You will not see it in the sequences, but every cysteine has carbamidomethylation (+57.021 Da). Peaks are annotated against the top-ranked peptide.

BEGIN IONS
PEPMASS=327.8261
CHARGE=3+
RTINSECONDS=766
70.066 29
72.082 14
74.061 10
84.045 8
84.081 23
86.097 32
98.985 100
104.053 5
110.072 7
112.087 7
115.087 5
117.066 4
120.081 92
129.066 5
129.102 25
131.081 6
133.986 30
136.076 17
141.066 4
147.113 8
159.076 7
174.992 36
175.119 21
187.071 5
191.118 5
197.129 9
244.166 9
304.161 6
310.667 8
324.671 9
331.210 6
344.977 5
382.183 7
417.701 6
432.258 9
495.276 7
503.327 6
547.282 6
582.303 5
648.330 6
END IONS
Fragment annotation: 175.119 [y1 +R]; 304.161 [y2 +E]; 432.258 [y3 +K]; 547.282 [y4 +D]; 648.330 [y5 +T]; 324.671 [y5 2+]; 382.183 [y6 2+ +D]; 417.701 [y7 2+ +A]; 191.118 [a2]; 74.061 [imm T]; 84.045 [imm E-H2O]; 84.081 [imm K-NH3]; 112.087 [imm R-NH3]; 120.081 [imm F]
Suggested sequence: FADTDKER, 0.99
Formula: C41H64N12O16; Error: +0.1 ppm; Bonds covered: 7 of 7; Observed mass: 980.456 Da

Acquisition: Source species: Homo sapiens. Conditions of this sample: method: Orbitrap Fusion Lumos, label-free. Proteolysis: trypsin. Method used for fragmentation: HCD.